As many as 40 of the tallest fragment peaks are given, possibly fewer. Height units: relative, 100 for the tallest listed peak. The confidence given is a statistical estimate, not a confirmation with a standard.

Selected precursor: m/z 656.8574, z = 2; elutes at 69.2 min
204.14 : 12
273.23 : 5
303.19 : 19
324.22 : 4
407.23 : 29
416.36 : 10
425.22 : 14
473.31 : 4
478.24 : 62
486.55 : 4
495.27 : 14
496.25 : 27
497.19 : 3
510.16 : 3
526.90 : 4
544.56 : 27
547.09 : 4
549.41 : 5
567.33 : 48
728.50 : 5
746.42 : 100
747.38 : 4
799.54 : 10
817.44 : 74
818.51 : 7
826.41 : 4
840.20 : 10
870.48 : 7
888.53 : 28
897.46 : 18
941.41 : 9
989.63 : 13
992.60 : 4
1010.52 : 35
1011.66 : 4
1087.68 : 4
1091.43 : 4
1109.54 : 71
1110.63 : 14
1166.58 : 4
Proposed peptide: [Gln->pyro-Glu]-QIVTAASDGAIVGK (99%)
Modifications: cyclisation to pyroglutamate on the N-terminus; Precursor error: -2.4 ppm; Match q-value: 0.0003; Protein match: Thioredoxin reductase (trxB, Q601C1); Residues: 285-298
Identified fragments: 746.42: y8 | 817.44: y9 | 1109.54: b12 | 478.24: b5-H2O | 567.33: b6 | 1010.52: b11 | 407.23: b4-H2O | 888.53: y10 | 496.25: b5 | 303.19: y3 | 897.46: b10 | 425.22: b4 | 495.27: y11++ | 1110.63: b12 13C | 989.63: y11 | 204.14: y2 | 416.36: y4 | 870.48: y10-H2O | 818.51: y9 13C | 549.41: b6-H2O | 728.50: y8-H2O | 747.38: y8 13C | 1011.66: b11 13C | 992.60: b11-H2O | 826.41: b9 | 324.22: b3 | 1166.58: b13 | 497.19: b5 13C

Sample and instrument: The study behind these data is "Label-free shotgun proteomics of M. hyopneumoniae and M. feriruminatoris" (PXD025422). Organisms in this study: Mesomycoplasma hyopneumoniae 232 and Mycoplasma feriruminatoris. Recorded for this sample: strain: 232; material: cells; medium: Hayflick medium without glucose with 0.5% sodium pyruvate; time: 48 h growth. Protein cleavage by trypsin. MS instrument: LTQ Orbitrap Velos | fragmentation: CID. The fragment scans are low resolution (about ±0.5 m/z).